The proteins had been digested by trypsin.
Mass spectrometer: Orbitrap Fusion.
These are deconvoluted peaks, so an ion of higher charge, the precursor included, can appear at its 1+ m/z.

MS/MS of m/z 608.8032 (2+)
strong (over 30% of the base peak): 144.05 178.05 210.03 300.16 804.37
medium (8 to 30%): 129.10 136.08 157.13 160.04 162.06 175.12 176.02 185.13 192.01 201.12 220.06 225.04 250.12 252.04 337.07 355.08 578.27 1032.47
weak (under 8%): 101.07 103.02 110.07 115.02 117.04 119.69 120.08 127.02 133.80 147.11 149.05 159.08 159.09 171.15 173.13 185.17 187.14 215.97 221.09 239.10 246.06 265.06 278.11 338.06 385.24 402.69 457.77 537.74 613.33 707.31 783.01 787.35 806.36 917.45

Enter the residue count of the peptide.
11 residues long.

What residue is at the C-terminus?
Arginine [R].

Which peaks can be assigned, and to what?
* 175.12 = y1
* 578.27 = y5
* 707.31 = y6
* 804.37 = y7
* 402.69 = y7 2+
* 917.45 = y8
* 1032.47 = y9
* 185.13 = b2
* 300.16 = b3
* 787.35 = y7-NH3
* 157.13 = a2
* 101.07 = imm(Q)

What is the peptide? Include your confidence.
LADLPESGQMR
Estimated confidence: 0.99

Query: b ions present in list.
b2 and b3.

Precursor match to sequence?
The computed m/z is 608.8032; the error is therefore +0.1 ppm.

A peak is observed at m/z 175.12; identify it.
m/z 175.12 = y1; the last residue (R), charge 1+.